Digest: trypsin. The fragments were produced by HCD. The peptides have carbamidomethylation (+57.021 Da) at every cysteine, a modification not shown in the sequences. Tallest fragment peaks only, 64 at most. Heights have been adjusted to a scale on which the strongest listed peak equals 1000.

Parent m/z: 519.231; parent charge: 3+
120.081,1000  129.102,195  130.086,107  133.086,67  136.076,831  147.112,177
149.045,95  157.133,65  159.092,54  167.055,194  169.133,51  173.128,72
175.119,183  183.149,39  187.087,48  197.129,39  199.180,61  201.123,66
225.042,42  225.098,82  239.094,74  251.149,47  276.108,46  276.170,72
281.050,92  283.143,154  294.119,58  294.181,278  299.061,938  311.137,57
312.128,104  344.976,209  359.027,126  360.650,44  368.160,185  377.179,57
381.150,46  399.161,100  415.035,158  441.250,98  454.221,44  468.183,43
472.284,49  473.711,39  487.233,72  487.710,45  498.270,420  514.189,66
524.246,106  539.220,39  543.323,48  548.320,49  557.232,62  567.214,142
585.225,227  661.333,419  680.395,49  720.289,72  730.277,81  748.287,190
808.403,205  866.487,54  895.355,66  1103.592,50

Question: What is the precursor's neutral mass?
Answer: From (m/z − 1.00728) × 3 we get 1554.671 Da.

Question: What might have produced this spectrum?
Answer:
  SSHSN[+0.9840]AYFYGFFK [high, 99%]

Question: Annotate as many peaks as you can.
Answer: imm F 120.08 | y1-H2O 129.10 | y1-NH3 130.09 | imm Y 136.08 | y1 147.11 | int SH 225.10 | y2-H2O 276.17 | int YF-CO 283.14 | b3-H2O 294.12 | y2 294.18 | int YF 311.14 | b3 312.13 | int FYG 368.16 | b4-H2O 381.15 | b4 399.16 | y3 441.25 | y4 498.27 | b5 514.19 | a6 557.23 | b6-H2O 567.21 | b6 585.23 | y5 661.33 | a7 720.29 | b7-H2O 730.28 | b7 748.29 | y6 808.40 | b8 895.36

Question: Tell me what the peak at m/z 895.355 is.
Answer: m/z 895.355 = b8; the first 8 residues (SSHSNAYF), charge 1+.

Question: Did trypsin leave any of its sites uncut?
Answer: Missed cleavages: none.

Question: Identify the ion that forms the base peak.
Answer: m/z 120.081 is labelled imm F, which refers to the immonium ion of phenylalanine.

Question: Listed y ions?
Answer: y1, y2, y3, y4, y5 and y6.